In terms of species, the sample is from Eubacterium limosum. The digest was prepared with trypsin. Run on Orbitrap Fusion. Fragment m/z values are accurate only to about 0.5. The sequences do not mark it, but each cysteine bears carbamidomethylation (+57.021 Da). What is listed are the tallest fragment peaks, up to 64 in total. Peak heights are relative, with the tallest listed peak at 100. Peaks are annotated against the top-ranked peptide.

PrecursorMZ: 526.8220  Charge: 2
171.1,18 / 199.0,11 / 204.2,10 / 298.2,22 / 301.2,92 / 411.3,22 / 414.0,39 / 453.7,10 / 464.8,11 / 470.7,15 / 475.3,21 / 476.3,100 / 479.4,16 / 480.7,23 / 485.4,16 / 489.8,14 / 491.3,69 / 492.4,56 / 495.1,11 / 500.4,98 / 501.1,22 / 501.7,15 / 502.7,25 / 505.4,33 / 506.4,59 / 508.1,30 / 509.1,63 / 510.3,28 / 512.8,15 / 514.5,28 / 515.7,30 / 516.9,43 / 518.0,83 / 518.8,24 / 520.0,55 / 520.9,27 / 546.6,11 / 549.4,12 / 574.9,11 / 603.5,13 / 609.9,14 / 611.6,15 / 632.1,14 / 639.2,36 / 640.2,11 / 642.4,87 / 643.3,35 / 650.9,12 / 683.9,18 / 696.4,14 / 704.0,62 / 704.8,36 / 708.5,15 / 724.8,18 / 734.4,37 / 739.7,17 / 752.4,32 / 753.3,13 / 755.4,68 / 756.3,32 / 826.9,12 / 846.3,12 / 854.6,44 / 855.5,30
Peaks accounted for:
476.3 y(9)++
301.2 y(3)
642.4 y(6)
518.0 precursor-H2O++
755.4 y(7)
854.6 y(8)
414.0 y(4)
734.4 b(7)-H2O
639.2 b(6)
643.3 y(6) M+1
756.3 y(7) M+1
752.4 b(7)
855.5 y(8) M+1
411.3 b(4)
298.2 b(3)
171.1 a(2)
753.3 b(7) M+1
199.0 b(2)
640.2 b(6) M+1
204.2 y(2)
Peptide call: TPVLDLLPGK
Confidence: very strong
Could also be: n/a
Modifications: none
Molecular formula: C49H85N11O14
Explained intensity: 41%
Bonds covered: 7 of 9
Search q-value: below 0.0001